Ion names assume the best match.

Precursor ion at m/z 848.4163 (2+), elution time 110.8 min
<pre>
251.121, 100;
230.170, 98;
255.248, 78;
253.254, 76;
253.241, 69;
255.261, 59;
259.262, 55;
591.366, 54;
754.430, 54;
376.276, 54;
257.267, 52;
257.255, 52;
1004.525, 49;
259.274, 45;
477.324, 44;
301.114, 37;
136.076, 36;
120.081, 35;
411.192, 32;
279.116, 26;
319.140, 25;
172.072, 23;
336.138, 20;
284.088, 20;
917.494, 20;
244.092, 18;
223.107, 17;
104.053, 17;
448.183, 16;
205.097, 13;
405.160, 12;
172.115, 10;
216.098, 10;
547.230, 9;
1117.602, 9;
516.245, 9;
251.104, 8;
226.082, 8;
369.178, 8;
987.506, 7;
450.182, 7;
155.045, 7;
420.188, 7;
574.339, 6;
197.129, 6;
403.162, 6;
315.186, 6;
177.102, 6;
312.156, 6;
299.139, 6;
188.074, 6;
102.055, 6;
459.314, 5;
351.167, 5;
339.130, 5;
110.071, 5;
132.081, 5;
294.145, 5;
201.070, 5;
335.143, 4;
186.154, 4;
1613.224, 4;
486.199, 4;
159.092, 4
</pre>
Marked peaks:
mz,ion
376.276,y1 +K(tmt)
477.324,y2 +T
591.366,y3 +N
754.430,y4 +Y
917.494,y5 +Y
1004.525,y6 +S
1117.602,y7 +I
279.116,b2 +MF
336.138,b3 +G
450.182,b4 +N
459.314,y2-H2O
574.339,y3-NH3
987.506,y6-NH3
251.121,a2
301.114,internal GNE
319.140,internal FGN
448.183,internal FGNE
102.055,imm. E
104.053,imm. M
120.081,imm. F
136.076,imm. Y
230.170,cleaved tag
Leading candidate: MFGNEISYYNTK(tmt), probability 99%
Monoisotopic mass: 1694.8177 Da | Precursor mass error: +0.2 ppm | Matched intensity: 48% | Cleavages seen: 10 of 11 | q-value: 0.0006 | From protein: Vitellogenin domain-containing protein (MGAL_10B068583, A0A8B6DJL7) | Organism: Mytilus galloprovincialis | Residues whose order the peaks leave open: M1-F2

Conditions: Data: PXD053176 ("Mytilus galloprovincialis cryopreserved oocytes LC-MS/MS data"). Sample organism: Mytilus galloprovincialis. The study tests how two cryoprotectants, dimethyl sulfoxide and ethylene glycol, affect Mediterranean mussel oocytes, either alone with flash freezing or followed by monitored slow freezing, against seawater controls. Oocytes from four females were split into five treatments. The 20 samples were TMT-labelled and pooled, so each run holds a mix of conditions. Sample details: material: oocytes; multiplexed conditions: seawater control, DMSO 1.5 M, ethylene glycol 1.5 M, each cryoprotectant with flash freezing or monitored slow freezing; fraction: 3. The peptides result from digestion with trypsin. Spectra were acquired on LTQ Orbitrap Elite.